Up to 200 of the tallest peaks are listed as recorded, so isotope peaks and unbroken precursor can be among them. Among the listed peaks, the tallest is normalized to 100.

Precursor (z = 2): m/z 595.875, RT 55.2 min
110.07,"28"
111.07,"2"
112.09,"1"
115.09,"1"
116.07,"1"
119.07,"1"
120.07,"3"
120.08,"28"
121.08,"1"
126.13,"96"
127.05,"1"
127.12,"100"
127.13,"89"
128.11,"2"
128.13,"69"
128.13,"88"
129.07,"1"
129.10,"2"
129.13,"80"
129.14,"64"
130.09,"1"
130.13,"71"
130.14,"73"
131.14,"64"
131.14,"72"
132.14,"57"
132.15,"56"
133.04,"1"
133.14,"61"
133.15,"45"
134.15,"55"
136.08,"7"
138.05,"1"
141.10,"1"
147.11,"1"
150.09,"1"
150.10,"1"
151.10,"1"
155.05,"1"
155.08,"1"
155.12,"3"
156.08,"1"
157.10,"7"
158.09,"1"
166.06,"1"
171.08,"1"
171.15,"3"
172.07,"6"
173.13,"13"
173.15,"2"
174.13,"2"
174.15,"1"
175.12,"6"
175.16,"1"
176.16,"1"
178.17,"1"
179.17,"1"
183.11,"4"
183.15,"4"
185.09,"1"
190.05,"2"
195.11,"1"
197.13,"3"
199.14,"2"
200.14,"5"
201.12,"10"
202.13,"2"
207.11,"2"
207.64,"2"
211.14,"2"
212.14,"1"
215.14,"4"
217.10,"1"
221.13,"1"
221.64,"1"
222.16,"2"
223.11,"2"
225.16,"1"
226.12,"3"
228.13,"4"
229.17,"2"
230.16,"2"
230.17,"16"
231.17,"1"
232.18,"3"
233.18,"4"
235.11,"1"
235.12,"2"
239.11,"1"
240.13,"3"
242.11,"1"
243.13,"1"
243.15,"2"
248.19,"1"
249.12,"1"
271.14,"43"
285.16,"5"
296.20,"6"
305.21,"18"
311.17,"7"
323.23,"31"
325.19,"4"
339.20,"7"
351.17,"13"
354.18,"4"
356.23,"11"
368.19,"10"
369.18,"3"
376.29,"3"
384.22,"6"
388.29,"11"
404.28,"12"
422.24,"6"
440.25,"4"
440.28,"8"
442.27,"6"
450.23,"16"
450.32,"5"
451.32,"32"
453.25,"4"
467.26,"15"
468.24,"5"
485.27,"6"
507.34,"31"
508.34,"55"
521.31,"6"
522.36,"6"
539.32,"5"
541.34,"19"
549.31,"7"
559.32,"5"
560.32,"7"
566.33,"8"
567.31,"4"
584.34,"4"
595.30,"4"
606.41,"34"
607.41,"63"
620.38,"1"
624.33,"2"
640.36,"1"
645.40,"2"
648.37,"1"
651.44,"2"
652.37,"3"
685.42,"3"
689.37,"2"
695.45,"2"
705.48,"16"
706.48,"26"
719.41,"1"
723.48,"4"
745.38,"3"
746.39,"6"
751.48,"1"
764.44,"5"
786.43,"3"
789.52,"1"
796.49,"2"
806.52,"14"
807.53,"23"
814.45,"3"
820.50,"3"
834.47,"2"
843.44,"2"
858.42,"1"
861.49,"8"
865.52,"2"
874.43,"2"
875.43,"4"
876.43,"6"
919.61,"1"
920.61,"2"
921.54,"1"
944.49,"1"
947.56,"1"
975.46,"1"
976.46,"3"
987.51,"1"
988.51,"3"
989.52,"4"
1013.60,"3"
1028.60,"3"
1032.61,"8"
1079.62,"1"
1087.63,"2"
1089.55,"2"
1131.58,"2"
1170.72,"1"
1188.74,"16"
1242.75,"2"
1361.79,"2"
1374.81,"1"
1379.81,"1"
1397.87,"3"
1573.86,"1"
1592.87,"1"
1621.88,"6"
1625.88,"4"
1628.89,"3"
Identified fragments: 451.32 y1 +K[TMTpro] | 508.34 y2 +G | 607.41 y3 +V | 706.48 y4 +V | 807.53 y5 +T | 920.61 y6 +L | 157.10 b2 +VG | 271.14 b3 +N | 384.22 b4 +L | 485.27 b5 +T | 584.34 b6 +V | 789.52 y5-H2O | 467.26 b5-H2O | 468.24 b5-NH3 | 566.33 b6-H2O | 567.31 b6-NH3 | 243.15 a3 | 356.23 a4 | 285.16 int(GNL) | 305.21 cleaved tag | 126.13 reporter | 127.12 reporter | 127.13 reporter | 128.13 reporter | 128.13 reporter | 129.13 reporter | 129.14 reporter | 130.13 reporter | 130.14 reporter | 131.14 reporter | 131.14 reporter | 132.14 reporter | 132.15 reporter | 133.14 reporter | 133.15 reporter | 134.15 reporter
Suggested sequence: VGNLTVVGK[TMTpro] - 99%
PTMs: a TMTpro tag on K9
Chemical formula: C47[13C]7H96N12[15N]2O15
Monoisotopic mass: 1189.7355 Da
Matched intensity: 68%
Backbone bonds with an ion: 7 of 8
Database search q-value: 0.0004
Organism: Rattus norvegicus
Neutral mass: 1189.735 Da
Residues the ladder does not order: V1-G2

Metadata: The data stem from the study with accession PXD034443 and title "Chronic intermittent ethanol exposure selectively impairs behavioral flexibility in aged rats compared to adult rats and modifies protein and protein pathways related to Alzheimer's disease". The sample is from Rattus norvegicus. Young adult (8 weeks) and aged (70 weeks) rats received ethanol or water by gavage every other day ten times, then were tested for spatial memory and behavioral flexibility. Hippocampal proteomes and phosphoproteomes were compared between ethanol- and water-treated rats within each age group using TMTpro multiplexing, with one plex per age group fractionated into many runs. The sample: material: hippocampus; time: young adult (8 weeks old at start); tmt mix: ethanol gavage and water gavage rats; fraction: 4. Proteins were digested with trypsin. The instrument in this experiment was Q Exactive HF.